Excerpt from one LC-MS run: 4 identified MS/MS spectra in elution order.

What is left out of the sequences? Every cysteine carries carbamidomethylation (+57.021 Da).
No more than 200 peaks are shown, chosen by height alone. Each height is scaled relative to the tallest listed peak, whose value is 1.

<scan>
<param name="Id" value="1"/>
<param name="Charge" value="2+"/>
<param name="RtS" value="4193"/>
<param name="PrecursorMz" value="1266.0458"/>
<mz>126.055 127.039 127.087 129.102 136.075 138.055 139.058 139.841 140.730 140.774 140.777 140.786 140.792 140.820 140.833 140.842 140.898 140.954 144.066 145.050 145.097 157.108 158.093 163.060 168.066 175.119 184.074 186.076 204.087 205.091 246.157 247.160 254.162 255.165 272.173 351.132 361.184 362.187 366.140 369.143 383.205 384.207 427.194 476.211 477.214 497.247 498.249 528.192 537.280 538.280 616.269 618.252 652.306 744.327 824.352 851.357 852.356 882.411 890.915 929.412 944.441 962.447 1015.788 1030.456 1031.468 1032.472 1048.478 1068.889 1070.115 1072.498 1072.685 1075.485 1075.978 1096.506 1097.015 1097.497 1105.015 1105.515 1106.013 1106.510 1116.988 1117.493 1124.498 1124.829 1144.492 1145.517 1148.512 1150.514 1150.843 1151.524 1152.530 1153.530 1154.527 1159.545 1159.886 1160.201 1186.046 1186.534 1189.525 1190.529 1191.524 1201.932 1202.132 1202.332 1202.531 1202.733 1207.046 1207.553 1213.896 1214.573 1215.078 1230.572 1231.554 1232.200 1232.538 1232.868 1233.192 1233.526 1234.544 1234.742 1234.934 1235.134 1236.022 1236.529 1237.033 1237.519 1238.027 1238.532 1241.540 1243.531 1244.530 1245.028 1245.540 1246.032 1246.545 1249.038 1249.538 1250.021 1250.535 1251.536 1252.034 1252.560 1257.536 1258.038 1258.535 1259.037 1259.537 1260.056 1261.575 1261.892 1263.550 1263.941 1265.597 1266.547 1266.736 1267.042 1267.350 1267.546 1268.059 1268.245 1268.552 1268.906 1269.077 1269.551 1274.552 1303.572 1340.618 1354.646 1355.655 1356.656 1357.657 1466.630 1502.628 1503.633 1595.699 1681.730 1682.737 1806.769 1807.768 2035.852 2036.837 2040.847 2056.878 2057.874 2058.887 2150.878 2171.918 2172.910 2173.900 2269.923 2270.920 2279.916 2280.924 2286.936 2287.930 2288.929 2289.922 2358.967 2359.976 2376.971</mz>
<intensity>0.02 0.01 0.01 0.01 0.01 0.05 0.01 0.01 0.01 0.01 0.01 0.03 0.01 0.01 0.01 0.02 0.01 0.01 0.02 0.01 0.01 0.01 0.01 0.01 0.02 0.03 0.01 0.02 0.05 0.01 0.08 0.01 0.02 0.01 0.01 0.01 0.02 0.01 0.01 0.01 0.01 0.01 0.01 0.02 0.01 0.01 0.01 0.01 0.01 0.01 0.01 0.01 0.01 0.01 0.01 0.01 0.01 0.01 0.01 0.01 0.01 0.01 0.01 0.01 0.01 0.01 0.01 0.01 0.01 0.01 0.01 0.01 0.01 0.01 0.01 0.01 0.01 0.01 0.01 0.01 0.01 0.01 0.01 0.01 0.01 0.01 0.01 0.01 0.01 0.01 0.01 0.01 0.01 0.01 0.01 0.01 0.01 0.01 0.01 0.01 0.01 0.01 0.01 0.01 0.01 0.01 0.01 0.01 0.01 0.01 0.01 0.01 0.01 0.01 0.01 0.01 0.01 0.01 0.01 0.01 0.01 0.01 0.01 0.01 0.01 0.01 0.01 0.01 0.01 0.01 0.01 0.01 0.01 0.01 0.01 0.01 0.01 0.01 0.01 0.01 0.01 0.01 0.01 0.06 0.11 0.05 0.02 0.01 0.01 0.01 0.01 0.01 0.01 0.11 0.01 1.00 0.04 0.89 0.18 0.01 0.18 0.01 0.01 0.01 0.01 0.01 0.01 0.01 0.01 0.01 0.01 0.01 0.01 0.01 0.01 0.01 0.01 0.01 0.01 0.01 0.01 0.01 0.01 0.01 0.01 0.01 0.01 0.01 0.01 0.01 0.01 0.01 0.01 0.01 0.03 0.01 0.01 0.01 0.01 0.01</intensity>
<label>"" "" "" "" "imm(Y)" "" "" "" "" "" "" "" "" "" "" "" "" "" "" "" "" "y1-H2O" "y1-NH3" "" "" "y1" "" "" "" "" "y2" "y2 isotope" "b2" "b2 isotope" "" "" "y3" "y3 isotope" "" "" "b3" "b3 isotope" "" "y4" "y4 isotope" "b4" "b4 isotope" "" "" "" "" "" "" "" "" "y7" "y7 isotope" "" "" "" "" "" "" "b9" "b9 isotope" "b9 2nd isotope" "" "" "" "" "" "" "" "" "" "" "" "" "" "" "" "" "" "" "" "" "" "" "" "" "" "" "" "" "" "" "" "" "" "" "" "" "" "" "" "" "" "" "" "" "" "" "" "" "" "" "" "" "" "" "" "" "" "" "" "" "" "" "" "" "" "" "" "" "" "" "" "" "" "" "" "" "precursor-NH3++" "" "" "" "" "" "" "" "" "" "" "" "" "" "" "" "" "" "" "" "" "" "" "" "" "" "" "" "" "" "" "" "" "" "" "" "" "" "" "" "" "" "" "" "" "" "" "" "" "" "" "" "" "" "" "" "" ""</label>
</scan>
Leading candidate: RPENPYGSENQGTYSPYDDDAR (90%)
Molecular formula: C106H151N31O42; Calculated mass: 2530.0633 Da

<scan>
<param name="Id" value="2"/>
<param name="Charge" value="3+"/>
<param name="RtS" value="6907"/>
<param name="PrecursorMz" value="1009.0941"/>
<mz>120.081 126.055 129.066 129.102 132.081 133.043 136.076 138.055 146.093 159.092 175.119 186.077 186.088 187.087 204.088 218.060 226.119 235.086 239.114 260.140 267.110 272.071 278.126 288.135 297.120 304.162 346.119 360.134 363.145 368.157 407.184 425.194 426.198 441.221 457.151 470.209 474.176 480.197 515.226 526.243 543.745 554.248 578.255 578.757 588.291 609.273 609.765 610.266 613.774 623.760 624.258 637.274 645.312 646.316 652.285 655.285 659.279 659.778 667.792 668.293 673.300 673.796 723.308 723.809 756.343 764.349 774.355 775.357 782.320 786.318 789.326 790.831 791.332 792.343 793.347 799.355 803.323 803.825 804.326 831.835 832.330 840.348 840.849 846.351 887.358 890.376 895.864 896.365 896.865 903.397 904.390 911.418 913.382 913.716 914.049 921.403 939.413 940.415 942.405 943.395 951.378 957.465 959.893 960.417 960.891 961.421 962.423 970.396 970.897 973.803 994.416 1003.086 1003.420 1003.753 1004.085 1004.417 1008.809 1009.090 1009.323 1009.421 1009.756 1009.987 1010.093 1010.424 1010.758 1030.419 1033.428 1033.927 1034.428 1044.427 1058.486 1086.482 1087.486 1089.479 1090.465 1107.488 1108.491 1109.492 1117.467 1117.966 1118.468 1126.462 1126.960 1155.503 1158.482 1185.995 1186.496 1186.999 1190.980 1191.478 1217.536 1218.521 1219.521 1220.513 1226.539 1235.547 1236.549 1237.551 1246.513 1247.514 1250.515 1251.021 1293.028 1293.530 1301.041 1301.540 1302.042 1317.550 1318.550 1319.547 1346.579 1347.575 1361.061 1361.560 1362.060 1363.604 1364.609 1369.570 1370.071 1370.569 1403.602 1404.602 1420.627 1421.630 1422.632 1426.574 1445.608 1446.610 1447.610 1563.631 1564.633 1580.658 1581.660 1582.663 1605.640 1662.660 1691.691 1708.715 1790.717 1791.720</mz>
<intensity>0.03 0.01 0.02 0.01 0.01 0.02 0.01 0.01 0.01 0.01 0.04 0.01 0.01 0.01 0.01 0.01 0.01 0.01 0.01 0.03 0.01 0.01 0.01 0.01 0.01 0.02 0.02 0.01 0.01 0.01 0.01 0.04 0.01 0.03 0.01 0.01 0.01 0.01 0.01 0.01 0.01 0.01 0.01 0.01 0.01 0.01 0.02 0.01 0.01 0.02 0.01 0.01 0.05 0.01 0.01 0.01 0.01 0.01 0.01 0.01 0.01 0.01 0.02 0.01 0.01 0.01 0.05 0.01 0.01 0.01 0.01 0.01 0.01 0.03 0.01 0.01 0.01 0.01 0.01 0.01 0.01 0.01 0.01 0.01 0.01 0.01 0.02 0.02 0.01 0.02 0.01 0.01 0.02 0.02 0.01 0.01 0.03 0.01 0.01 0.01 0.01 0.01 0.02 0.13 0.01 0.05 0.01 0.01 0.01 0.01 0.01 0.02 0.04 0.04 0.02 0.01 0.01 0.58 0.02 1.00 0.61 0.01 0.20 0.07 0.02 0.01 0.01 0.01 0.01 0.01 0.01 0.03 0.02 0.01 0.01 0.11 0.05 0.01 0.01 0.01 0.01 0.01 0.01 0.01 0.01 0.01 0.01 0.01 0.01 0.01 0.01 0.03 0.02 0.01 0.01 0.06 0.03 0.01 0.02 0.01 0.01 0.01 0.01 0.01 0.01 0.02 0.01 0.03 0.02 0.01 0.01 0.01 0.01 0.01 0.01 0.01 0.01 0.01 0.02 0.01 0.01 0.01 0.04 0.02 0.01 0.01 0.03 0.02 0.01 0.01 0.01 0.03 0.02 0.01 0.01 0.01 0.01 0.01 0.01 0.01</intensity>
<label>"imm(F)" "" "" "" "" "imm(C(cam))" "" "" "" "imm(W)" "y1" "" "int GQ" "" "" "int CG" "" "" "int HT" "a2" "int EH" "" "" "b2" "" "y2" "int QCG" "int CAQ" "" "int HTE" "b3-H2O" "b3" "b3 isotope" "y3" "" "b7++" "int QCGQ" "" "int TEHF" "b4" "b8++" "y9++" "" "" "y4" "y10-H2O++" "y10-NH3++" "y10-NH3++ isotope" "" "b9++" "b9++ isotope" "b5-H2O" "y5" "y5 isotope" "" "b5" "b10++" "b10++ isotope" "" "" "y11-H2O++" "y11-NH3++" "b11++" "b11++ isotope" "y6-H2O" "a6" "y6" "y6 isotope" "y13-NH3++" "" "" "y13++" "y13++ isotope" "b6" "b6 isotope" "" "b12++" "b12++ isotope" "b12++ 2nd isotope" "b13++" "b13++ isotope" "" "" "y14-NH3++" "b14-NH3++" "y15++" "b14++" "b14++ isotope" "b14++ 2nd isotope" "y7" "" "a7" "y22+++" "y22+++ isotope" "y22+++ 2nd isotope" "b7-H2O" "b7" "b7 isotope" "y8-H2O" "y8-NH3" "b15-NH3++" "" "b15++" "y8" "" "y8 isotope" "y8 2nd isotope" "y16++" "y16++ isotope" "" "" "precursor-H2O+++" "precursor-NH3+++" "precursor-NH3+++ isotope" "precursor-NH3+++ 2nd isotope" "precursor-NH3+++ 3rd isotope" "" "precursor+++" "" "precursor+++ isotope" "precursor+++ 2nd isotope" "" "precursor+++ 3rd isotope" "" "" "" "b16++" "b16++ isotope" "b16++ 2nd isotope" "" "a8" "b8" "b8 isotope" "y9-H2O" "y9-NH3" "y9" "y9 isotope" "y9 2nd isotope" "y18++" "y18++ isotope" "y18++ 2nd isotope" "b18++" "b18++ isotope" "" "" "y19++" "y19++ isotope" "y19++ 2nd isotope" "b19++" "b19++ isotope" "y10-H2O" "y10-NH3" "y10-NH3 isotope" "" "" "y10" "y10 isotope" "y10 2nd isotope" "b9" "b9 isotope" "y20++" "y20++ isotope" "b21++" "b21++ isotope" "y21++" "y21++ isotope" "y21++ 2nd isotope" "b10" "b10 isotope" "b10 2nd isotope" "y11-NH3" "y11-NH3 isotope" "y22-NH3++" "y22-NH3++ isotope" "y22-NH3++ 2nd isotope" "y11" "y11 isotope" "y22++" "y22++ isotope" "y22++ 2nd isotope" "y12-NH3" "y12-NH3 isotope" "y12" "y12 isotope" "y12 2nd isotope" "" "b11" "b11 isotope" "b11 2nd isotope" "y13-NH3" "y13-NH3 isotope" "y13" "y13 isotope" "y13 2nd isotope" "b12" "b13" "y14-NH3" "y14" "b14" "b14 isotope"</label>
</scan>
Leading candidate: TWHTEHFFCAQCGQQFGEEGFHER (99%)
Molecular formula: C133H177N39O40S2; Calculated mass: 3024.2456 Da

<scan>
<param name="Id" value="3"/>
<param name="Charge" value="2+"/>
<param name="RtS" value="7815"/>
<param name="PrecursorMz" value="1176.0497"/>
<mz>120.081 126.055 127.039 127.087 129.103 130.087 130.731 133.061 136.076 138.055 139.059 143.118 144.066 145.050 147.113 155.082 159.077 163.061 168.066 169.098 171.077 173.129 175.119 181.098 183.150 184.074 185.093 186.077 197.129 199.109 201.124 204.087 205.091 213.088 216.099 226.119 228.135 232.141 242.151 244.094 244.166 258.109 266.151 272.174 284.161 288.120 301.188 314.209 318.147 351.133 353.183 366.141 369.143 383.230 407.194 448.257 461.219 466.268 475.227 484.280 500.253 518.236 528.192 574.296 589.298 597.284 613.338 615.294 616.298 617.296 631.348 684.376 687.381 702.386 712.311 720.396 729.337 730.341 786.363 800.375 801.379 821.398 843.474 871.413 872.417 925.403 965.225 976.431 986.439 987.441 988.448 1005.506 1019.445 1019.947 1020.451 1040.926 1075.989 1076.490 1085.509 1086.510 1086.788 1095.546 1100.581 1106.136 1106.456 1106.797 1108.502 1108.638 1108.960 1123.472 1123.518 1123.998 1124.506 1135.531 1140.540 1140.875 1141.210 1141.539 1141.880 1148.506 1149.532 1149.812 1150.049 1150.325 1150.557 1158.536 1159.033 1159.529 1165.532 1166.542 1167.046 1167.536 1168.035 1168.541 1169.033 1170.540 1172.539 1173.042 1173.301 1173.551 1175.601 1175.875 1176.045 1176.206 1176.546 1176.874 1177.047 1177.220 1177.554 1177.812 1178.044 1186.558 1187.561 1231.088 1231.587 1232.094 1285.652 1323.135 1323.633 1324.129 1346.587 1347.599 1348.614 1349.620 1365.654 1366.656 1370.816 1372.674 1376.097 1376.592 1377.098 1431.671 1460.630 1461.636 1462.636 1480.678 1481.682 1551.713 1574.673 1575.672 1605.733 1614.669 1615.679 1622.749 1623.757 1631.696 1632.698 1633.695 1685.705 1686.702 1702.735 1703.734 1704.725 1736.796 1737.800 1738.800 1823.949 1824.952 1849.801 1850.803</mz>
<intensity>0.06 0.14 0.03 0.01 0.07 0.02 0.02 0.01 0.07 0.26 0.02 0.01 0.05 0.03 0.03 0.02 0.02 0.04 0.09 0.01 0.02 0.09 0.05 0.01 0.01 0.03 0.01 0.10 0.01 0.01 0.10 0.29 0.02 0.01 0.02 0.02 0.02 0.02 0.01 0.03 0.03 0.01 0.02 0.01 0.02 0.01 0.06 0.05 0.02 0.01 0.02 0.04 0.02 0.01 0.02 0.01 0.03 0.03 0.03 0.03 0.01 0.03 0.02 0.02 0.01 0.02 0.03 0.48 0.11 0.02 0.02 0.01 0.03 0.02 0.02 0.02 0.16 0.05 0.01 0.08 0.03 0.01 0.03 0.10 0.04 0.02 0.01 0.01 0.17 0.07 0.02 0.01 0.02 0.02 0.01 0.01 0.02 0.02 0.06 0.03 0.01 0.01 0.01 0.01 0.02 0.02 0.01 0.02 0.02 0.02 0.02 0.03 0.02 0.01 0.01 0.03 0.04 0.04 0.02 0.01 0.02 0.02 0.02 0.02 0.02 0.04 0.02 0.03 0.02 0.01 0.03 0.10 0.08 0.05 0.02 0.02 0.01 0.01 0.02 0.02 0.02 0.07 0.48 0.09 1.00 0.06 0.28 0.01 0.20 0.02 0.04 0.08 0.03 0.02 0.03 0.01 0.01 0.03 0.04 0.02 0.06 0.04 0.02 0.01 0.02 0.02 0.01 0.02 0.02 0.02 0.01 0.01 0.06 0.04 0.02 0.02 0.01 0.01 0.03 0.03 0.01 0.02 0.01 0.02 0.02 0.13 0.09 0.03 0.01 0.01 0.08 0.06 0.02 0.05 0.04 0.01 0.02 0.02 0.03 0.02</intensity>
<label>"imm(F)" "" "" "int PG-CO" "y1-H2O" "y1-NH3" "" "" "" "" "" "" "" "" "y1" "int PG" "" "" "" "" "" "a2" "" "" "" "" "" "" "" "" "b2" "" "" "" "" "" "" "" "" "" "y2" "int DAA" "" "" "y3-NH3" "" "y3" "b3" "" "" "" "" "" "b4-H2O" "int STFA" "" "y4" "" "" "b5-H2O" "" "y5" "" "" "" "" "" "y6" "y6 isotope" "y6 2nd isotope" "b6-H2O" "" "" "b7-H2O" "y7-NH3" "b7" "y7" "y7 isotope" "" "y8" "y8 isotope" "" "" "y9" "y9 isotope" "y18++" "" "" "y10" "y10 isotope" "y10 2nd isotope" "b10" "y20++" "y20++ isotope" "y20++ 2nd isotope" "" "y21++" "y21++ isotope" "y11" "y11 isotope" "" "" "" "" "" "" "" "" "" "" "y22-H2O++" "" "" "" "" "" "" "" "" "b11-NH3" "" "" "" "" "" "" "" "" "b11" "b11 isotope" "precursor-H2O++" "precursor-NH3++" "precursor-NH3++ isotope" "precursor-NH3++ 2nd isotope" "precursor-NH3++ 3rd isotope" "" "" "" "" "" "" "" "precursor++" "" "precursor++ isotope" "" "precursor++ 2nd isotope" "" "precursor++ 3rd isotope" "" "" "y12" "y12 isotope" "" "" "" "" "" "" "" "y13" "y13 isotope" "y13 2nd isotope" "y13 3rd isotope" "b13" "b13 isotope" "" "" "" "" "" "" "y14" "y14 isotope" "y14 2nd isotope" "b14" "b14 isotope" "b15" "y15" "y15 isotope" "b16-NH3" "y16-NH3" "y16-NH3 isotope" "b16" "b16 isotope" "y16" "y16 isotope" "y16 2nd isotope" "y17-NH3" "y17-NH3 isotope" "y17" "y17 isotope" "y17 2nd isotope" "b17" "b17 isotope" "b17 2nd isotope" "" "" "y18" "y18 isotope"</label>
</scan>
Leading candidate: SILSTFAGNNCTVDAANPGCGPK (99%)
Molecular formula: C97H155N29O35S2; Calculated mass: 2350.0682 Da

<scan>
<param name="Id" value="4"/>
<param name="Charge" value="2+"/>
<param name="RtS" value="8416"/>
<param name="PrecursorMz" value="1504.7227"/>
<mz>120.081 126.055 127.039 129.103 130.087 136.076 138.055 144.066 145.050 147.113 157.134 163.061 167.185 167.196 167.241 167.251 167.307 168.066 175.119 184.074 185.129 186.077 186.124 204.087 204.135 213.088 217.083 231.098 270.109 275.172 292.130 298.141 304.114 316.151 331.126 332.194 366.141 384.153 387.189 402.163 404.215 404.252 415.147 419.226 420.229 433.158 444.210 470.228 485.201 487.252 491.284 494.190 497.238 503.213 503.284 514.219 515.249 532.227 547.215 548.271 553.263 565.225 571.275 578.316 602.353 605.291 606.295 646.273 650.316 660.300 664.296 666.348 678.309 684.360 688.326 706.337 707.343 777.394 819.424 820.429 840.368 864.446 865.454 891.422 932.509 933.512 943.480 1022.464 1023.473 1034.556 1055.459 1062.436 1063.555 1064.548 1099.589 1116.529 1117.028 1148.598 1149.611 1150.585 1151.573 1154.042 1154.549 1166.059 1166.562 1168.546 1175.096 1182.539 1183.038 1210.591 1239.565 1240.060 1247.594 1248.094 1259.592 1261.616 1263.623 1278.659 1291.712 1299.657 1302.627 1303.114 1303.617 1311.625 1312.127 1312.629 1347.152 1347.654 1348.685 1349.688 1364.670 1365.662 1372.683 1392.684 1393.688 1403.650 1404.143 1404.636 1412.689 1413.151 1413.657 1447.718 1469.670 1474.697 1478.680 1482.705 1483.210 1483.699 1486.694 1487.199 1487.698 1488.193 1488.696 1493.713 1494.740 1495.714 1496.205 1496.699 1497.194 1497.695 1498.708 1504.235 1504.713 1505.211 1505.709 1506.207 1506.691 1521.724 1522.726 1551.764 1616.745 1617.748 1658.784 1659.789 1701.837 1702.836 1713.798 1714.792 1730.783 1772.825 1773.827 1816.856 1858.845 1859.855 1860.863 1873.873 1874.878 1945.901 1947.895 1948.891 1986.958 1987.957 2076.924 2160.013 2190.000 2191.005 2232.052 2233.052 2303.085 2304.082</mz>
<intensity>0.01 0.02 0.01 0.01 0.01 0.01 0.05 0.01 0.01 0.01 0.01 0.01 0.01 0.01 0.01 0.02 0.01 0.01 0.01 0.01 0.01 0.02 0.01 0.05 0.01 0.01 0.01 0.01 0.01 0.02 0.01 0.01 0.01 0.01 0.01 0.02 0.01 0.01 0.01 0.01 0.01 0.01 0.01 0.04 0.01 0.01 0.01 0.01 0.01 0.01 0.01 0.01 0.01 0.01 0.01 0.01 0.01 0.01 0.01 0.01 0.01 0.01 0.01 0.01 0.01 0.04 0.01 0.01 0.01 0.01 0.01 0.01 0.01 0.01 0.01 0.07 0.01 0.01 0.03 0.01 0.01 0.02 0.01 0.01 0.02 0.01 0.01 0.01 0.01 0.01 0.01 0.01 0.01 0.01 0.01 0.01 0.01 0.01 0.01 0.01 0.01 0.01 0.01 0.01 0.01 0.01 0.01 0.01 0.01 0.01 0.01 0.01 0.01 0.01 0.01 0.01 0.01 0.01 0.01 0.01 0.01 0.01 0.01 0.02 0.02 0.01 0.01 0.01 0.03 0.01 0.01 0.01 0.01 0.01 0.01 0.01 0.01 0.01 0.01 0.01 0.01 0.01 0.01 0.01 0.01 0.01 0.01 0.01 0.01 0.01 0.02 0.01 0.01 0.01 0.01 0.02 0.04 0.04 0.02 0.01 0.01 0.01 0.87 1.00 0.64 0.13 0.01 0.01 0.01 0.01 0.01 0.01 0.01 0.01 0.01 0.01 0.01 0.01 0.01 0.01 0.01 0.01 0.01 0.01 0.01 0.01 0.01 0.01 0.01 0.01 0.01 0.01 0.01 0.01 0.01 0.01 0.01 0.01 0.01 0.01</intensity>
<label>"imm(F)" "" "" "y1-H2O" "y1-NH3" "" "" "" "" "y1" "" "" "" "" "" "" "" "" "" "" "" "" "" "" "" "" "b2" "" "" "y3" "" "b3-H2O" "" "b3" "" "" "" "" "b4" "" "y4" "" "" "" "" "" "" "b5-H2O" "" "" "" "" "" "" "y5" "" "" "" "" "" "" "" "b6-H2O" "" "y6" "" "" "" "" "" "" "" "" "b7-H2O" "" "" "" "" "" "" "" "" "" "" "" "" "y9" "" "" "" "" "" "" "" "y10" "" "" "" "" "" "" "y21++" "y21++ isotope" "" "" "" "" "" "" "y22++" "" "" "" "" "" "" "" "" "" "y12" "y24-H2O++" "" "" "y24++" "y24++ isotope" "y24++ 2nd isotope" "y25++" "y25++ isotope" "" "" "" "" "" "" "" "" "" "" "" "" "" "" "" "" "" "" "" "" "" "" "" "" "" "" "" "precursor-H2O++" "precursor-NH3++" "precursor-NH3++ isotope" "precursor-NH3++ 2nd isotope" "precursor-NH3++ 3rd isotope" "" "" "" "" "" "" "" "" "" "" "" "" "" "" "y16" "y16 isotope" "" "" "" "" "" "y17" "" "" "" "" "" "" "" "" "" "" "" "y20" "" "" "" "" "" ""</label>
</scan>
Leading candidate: DTVATTLFNTQDSSDLAERPEDVVEGAK (90%)
Molecular formula: C126H202N34O51; Calculated mass: 3007.4258 Da

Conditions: Species sampled: Bombyx mori. The study characterises the N-glycome and N-glycoproteome of the silkworm Bombyx mori larvae and pupae, including virus-susceptible and virus-resistant strains, and finds glucuronylated and phosphorylcholine-modified glycans. The deposited run is a HILIC-enriched tryptic glycopeptide sample used to identify which proteins carry these glycans. Sample conditions: extract: HILIC glycopeptide enrichment, trypsin in-solution digest. Enzyme: trypsin. The measurements used Q Exactive HF as the mass spectrometer and HCD for fragmentation.